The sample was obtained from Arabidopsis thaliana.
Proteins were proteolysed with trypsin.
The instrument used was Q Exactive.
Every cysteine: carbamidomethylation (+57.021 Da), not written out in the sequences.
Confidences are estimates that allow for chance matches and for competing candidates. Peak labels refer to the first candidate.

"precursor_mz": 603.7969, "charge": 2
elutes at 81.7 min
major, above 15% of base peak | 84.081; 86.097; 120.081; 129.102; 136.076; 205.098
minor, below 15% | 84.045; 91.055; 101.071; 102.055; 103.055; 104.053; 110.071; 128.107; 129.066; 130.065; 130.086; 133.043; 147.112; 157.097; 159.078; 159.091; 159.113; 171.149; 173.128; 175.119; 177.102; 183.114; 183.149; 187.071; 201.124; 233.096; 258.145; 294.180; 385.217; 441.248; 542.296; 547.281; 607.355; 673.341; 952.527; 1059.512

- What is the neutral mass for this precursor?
  Using (m/z − 1.00728) × 2, the mass is 1205.579 Da.

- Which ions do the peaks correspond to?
  y1 +K 147.112; y2 +F 294.180; y3 +F 441.248; y4 +T 542.296; y5 +M 673.341; y9 1059.512; b2 +FG 205.098; y1-18 129.102; y1-17 130.086; a2 177.102; int. SL-28 173.128; int. SL-18 183.114; int. GE 187.071; int. SL 201.124; int. MT 233.096; immonium E-18 84.045; immonium K-17 84.081; immonium L/I 86.097; immonium E 102.055; immonium M 104.053; immonium F 120.081

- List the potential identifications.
  FGESLMTFFK
P(correct): 99%
Other candidates: -

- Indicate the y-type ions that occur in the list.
  y1, y2, y3, y4, y5 and y9.

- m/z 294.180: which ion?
  Assignment for m/z 294.180: y2, i.e. the last 2 residues (FK), charge 1+.

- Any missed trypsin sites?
  The peptide contains none.